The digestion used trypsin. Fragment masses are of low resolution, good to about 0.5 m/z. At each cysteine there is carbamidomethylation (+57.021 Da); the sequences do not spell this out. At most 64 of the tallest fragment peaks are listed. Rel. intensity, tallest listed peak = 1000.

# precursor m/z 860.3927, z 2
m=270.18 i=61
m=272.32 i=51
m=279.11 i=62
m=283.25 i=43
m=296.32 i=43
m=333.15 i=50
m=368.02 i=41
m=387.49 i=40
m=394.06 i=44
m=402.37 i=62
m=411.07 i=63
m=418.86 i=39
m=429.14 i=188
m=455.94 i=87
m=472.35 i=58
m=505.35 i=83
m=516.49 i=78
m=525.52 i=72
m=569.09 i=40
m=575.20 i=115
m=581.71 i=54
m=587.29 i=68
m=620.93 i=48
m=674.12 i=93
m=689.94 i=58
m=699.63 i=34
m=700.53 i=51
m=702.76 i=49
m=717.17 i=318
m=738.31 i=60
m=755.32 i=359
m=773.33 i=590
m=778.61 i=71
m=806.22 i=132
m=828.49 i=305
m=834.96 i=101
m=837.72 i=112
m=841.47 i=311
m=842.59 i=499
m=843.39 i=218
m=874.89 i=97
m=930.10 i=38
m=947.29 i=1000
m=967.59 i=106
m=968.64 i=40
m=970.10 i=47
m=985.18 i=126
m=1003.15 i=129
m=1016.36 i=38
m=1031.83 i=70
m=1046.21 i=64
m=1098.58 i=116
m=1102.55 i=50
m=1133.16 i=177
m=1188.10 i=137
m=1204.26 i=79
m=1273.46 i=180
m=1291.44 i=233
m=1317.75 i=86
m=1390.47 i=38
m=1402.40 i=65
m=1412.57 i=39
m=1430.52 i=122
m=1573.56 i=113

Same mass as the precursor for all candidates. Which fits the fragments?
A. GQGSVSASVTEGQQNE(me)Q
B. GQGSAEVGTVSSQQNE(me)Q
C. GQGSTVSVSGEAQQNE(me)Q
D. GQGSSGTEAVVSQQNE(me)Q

Answer: A
b and y ions matched to peaks: 17 for A, 4 for B, 4 for C and 7 for D.

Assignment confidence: probable, 90%
Assigned peaks: 717.17 y6, 947.29 y8, 1046.21 y9, 1133.16 y10, 1204.26 y11, 1291.44 y12, 1390.47 y13, 429.14 b5, 587.29 b7, 674.12 b8, 773.33 b9, 1003.15 b11, 1430.52 b15, 1573.56 b16, 930.10 y8-NH3, 1273.46 y12-H2O, 411.07 b5-H2O, 569.09 b7-H2O, 755.32 b9-H2O, 985.18 b11-H2O, 1412.57 b15-H2O